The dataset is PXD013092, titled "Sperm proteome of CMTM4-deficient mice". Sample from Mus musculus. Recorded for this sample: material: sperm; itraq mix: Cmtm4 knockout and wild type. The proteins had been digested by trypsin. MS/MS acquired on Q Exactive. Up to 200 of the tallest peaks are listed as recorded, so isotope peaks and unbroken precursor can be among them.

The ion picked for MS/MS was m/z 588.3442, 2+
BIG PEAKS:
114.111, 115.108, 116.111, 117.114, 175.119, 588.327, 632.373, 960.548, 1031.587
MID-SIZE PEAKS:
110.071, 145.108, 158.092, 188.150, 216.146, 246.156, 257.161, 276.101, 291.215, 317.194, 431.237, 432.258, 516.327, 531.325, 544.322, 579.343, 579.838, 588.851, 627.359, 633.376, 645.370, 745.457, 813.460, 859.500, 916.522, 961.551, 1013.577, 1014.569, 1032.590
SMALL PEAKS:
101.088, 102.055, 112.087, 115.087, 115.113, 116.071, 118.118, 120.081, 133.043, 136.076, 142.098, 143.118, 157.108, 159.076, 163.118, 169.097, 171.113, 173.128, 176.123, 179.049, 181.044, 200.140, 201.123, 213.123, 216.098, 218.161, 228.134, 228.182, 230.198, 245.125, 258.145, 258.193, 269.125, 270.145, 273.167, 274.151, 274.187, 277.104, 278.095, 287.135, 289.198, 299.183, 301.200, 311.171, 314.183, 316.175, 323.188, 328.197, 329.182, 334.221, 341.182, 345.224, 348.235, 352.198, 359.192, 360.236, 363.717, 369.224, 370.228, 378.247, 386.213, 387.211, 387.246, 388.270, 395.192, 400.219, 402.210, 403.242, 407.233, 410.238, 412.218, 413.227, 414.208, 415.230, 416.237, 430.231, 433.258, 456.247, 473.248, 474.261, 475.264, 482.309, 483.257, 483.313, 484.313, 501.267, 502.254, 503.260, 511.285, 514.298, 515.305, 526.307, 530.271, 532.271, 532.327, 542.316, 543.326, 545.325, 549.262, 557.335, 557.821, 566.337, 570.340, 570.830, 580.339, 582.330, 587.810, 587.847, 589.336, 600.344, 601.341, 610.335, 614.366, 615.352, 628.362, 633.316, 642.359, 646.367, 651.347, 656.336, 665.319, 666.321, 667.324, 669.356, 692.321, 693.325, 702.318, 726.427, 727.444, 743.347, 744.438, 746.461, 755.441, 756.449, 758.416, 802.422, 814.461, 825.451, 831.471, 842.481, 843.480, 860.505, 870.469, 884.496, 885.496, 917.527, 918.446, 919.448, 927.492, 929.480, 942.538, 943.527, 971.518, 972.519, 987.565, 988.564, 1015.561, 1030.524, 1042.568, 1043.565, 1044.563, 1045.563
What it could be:
#1 [+144.1021]-ATNLTVSAVR - 0.99
Modified residues: an iTRAQ 4-plex tag on the N-terminus | Formula: C47[13C]3H90N15[15N]O16 | Monoisotopic mass: 1174.6792 Da | Explained intensity: 58% | From protein: Carnitine O-palmitoyltransferase 2, mitochondrial (Cpt2, P52825) | Species: Mus musculus
Explained peaks:
mz,ion
112.087,Imm-R-NH3
114.111,reporter ion
115.108,reporter ion
115.113,reporter ion
116.111,reporter ion
117.114,reporter ion
118.118,reporter ion isotope
143.118,int AV-CO
145.108,intact tag
157.108,y1-H2O
158.092,y1-NH3
159.076,int SA
171.113,int AV
173.128,int TV-CO
175.119,y1
176.123,y1 isotope
188.150,a1
200.140,int NL-CO
201.123,int TV
216.098,int TN
216.146,b1
228.134,int NL
257.161,y2-NH3
258.145,int VSA
274.187,y2
289.198,a2
299.183,b2-H2O
311.171,int TNL-H2O
317.194,b2
328.197,y3-NH3
329.182,int TNL
345.224,y3
359.192,int TVSA
403.242,a3
413.227,b3-H2O
414.208,b3-NH3
415.230,y4-NH3
416.237,y4-NH3 isotope
430.231,int TNLT
431.237,b3
432.258,y4
433.258,y4 isotope
514.298,y5-NH3
516.327,a4
526.307,b4-H2O
531.325,y5
532.327,y5 isotope
544.322,b4
545.325,b4 isotope
579.343,precursor-H2O²⁺
579.838,precursor-NH3²⁺
580.339,precursor-NH3²⁺ isotope
614.366,y6-H2O
615.352,y6-NH3
627.359,b5-H2O
628.362,b5-H2O isotope
632.373,y6
633.376,y6 isotope
645.370,b5
726.427,b6-H2O
727.444,y7-H2O
744.438,b6
745.457,y7
746.461,y7 isotope
813.460,b7-H2O
814.461,b7-H2O isotope
831.471,b7
842.481,y8-NH3
843.480,y8-NH3 isotope
859.500,y8
860.505,y8 isotope
884.496,b8-H2O
885.496,b8-H2O isotope
942.538,y9-H2O
943.527,y9-NH3
960.548,y9
961.551,y9 isotope